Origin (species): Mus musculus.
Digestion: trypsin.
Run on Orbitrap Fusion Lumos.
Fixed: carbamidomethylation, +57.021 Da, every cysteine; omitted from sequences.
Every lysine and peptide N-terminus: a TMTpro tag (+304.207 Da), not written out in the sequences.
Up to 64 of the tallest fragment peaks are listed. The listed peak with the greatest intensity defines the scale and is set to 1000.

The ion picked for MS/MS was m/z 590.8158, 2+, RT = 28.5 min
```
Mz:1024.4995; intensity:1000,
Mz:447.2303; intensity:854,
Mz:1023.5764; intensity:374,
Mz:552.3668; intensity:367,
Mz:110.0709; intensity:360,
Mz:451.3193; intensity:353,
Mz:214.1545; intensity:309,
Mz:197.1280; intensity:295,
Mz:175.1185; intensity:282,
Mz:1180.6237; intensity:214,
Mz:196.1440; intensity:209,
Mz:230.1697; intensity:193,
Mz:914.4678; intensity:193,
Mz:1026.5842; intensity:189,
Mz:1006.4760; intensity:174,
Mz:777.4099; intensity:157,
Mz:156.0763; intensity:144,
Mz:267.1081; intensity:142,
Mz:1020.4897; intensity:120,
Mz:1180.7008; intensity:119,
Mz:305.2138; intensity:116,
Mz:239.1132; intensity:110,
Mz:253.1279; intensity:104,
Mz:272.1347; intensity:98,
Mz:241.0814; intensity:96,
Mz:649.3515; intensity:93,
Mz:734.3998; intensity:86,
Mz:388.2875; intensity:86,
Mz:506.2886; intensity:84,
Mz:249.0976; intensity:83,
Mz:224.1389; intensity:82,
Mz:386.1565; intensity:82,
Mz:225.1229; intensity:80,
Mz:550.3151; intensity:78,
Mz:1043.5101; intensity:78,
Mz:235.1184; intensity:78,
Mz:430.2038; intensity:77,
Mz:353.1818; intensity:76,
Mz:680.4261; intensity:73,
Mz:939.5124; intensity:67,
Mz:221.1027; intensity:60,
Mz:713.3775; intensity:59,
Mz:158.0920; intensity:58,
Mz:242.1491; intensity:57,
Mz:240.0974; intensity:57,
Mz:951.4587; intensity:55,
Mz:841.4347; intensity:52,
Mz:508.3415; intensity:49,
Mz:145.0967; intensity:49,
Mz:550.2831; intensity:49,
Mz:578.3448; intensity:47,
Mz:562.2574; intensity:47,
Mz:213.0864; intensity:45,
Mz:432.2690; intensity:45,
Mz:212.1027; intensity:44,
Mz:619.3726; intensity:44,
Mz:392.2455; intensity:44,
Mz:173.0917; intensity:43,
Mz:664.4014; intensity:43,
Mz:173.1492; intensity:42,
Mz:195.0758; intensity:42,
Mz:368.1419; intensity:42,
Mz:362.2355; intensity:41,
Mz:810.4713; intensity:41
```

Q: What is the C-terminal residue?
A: Arginine (R).

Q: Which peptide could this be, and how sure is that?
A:
  SNLDGTNR - 0.99

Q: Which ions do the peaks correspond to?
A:
158.0920 → y1-NH3
175.1185 → y1
272.1347 → y2-NH3
305.2138 → tag ion
392.2455 → b1
430.2038 → y4-NH3
447.2303 → y4
506.2886 → b2
562.2574 → y5
619.3726 → b3
734.3998 → b4
1180.6237 → precursor

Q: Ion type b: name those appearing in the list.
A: b1, b2, b3 and b4.